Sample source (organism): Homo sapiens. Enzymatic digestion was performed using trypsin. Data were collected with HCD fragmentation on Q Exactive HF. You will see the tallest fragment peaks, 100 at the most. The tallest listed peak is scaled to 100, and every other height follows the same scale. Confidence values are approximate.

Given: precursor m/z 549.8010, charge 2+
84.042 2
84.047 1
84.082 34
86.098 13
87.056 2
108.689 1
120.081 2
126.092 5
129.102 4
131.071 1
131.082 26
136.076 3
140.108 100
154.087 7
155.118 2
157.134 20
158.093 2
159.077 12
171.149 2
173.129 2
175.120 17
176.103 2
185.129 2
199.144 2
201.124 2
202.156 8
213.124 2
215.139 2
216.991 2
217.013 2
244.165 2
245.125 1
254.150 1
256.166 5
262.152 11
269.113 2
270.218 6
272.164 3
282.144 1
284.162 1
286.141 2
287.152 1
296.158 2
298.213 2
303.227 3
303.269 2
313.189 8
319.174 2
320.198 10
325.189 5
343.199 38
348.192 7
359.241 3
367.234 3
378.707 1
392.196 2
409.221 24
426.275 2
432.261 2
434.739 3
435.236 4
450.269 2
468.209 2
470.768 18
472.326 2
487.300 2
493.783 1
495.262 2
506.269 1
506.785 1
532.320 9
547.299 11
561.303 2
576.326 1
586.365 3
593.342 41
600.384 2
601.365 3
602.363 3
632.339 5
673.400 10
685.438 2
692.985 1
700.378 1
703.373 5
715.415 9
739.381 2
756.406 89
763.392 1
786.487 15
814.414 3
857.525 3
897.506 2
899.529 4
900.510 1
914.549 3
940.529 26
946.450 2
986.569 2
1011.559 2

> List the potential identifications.
SAK[+56.0262]YK[+56.0262]FSR
Probability correct: 0.90

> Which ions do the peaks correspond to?
175.120: y1+, 262.152: y2+, 409.221: y3+, 593.342: y4+, 756.406: y5+, 378.707: y5++, 940.529: y6+, 470.768: y6++, 1011.559: y7+, 159.077: b2+, 343.199: b3+, 158.093: y1-NH3+, 245.125: y2-NH3+, 392.196: y3-NH3+, 739.381: y5-NH3+, 325.189: b3-H2O+, 131.082: a2+, 256.166: internal AK[+56.0262], 320.198: internal K[+56.0262]Y-CO, 348.192: internal K[+56.0262]Y, 495.262: internal YK[+56.0262]F, 120.081: imm. F, 136.076: imm. Y

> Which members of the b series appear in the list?
b2 and b3.